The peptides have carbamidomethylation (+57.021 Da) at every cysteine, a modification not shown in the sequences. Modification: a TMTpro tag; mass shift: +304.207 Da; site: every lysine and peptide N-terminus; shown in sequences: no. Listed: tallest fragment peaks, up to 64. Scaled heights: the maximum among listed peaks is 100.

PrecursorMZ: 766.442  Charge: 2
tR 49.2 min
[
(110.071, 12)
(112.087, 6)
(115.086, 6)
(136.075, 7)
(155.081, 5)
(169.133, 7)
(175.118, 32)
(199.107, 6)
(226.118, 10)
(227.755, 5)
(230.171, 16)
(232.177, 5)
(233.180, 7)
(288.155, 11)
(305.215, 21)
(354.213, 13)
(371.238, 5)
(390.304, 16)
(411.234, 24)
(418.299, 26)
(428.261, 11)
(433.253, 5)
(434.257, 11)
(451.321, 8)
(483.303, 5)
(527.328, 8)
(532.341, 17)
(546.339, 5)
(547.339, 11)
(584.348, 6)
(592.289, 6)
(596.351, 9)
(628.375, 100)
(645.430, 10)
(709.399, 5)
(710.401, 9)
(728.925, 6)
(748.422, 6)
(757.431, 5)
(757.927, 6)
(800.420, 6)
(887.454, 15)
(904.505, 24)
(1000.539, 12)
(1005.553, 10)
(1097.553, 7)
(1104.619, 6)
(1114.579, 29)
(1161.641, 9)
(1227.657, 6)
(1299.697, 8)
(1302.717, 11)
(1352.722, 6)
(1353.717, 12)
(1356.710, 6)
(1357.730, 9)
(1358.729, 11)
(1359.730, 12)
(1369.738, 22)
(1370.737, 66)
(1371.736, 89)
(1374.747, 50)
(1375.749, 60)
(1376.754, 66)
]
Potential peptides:
1) LNLSGDTVGPVR, probability 99%
PTMs: only the fixed ones
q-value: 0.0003
Protein: F-box/LRR-repeat protein 8 (FBXL8, Q96CD0)
Taxon: Homo sapiens
Precursor neutral mass: 1530.869 Da
Residues the ladder does not order: G5-D6, P10-V11
Ion assignments:
* 175.118 = y1 +R
* 371.238 = y3 +PV
* 428.261 = y4 +G
* 527.328 = y5 +V
* 628.375 = y6 +T
* 800.420 = y8 +GD
* 887.454 = y9 +S
* 1000.539 = y10 +L
* 1114.579 = y11 +N
* 418.299 = b1 +L
* 532.341 = b2 +N
* 645.430 = b3 +L
* 904.505 = b6 +SGD
* 1005.553 = b7 +T
* 1104.619 = b8 +V
* 1161.641 = b9 +G
* 354.213 = y3-NH3
* 411.234 = y4-NH3
* 1097.553 = y11-NH3
* 390.304 = a1
* 757.431 = precursor-H2O++
* 757.927 = precursor-NH3++
* 112.087 = imm. R-NH3
* 305.215 = whole tag

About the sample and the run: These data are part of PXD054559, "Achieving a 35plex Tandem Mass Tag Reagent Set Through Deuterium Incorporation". The sample was sourced from Homo sapiens. Protein cleavage by trypsin. MS/MS fragmentation: HCD.